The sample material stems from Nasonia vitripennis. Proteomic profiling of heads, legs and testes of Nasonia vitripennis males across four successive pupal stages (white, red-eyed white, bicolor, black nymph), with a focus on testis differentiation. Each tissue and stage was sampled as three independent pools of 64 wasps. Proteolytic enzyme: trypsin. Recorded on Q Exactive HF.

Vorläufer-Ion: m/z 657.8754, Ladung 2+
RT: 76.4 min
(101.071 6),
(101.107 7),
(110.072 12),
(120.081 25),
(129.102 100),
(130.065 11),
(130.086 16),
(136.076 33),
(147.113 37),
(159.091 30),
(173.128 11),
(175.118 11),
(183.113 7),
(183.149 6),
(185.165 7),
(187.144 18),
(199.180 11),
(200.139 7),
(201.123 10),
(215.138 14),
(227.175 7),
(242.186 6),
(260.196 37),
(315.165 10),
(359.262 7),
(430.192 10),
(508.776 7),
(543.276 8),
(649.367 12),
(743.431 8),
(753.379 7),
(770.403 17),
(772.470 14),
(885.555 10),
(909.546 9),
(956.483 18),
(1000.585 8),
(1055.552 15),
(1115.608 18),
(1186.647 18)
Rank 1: KADDIINWVLK (confident)
Modified residues: none
Calculated monoisotopic mass: 1313.7343 Da
Mass error: +1.5 ppm
Explained intensity: 70%
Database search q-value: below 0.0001
Protein match: Protein disulfide-isomerase (100121753, A0A7M7G6G1)
Order not fixed by the main ion series: I6-N7
Peak labels:
101.107: a1
129.102: y1-H2O
130.086: y1-NH3
147.113: y1
159.091: imm(W)
183.113: b2-NH3
199.180: int II-CO
200.139: b2
227.175: int II
242.186: y2-H2O
260.196: y2
315.165: b3
359.262: y3
430.192: b4
543.276: b5
649.367: precursor-NH3++
753.379: b7-NH3
770.403: b7
772.470: y6
885.555: y7
956.483: b8
1000.585: y8
1055.552: b9
1115.608: y9
1186.647: y10